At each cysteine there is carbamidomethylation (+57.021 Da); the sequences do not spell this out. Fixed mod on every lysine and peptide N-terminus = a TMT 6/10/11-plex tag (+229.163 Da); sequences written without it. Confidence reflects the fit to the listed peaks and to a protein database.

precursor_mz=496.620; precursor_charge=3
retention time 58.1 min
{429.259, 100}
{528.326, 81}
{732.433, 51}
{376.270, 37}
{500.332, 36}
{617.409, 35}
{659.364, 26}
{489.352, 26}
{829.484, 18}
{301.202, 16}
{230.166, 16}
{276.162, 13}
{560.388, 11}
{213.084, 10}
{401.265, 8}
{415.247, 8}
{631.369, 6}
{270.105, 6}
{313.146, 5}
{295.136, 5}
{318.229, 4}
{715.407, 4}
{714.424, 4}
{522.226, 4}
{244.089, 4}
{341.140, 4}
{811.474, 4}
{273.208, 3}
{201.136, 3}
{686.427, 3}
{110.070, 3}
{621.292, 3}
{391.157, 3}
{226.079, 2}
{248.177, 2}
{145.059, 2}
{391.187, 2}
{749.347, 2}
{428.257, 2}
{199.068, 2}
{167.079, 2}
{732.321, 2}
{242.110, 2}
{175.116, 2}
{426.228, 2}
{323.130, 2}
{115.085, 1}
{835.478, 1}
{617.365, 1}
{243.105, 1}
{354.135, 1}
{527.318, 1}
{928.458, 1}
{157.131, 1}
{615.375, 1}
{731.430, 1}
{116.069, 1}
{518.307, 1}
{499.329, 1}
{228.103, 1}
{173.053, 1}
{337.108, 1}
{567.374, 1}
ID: AQVMPN[Deamidated]GALK
ID confidence: 99%
Modifications: deamidation on N6
Molecular formula: C60[13C]8H116N14[15N]2O18S
Share of listed intensity explained: 85%
Cleavages seen: 9 of 9
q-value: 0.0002
Protein's organism: Mus musculus
Neutral mass: 1486.838 Da
What each peak is: y1 at 376.270, y2 at 489.352, y3 at 560.388, y4 at 617.409, y5 at 732.433, y6 at 829.484, y6++ at 415.247, b1 at 301.202, b2 at 429.259, b3 at 528.326, b4 at 659.364, b7 at 928.458, y5-NH3 at 715.407, a1 at 273.208, a2 at 401.265, a3 at 500.332, a4 at 631.369, internal N[Deamidated]G-CO at 145.059, internal N[Deamidated]G at 173.053, internal PN[Deamidated] at 213.084, internal N[Deamidated]GA at 244.089, internal PN[Deamidated]G at 270.105, internal PN[Deamidated]GA at 341.140, tag ion at 230.166

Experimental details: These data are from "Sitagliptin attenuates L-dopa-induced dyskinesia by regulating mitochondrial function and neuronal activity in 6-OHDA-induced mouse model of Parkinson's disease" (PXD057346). The sample comes from Mus musculus. The sample: run type: fraction series; material: striatum; mixed conditions: vehicle + L-dopa and sitagliptin + L-dopa; fraction: fraction 01. Proteolysis was carried out with trypsin. The mass spectrometer used was Orbitrap Exploris 240, with HCD as the fragmentation method.